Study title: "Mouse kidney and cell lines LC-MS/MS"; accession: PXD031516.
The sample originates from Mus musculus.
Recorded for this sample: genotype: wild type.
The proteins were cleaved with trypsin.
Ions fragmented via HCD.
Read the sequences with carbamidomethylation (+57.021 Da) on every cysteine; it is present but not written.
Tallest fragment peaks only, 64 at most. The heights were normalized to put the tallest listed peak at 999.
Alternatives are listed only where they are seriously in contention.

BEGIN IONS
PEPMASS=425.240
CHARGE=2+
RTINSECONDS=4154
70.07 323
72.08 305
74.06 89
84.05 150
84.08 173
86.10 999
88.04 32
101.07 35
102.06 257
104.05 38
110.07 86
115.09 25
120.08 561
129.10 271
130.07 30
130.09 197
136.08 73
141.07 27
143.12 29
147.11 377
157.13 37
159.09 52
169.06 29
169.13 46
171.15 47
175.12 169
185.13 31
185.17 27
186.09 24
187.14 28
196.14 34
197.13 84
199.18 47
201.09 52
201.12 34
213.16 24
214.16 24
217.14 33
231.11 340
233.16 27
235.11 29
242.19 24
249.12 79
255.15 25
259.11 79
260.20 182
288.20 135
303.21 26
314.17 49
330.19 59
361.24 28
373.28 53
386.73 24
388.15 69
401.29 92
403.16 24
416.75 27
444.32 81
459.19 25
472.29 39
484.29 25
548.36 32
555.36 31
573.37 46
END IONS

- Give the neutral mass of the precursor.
  Computed: 848.465 Da. Method: (m/z − 1.00728) × 2.

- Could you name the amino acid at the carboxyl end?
  K = lysine.

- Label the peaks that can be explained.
  147.11 [y1], 260.20 [y2], 373.28 [y3], 444.32 [y4], 573.37 [y5], 129.10 [y1-H2O], 130.09 [y1-NH3], 242.19 [y2-H2O], 259.11 [b2-H2O], 388.15 [b3-H2O], 459.19 [b4-H2O], 102.06 [a1], 249.12 [a2], 157.13 [internal AL-CO], 185.13 [internal AL], 201.09 [internal EA], 314.17 [internal EAL], 84.05 [E-H2O immonium], 84.08 [K-NH3 immonium], 86.10 [L/I immonium], 120.08 [F immonium]

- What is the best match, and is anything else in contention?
    EFEALIK: secure, 99%

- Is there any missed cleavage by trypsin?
  No site was missed.

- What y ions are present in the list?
  y1, y2, y3, y4 and y5.

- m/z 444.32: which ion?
  The peak at m/z 444.32 is y4: the last 4 residues (ALIK), charge 1+.

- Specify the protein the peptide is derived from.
  Carboxypeptidase D (Cpd, O89001), residues 900 to 906.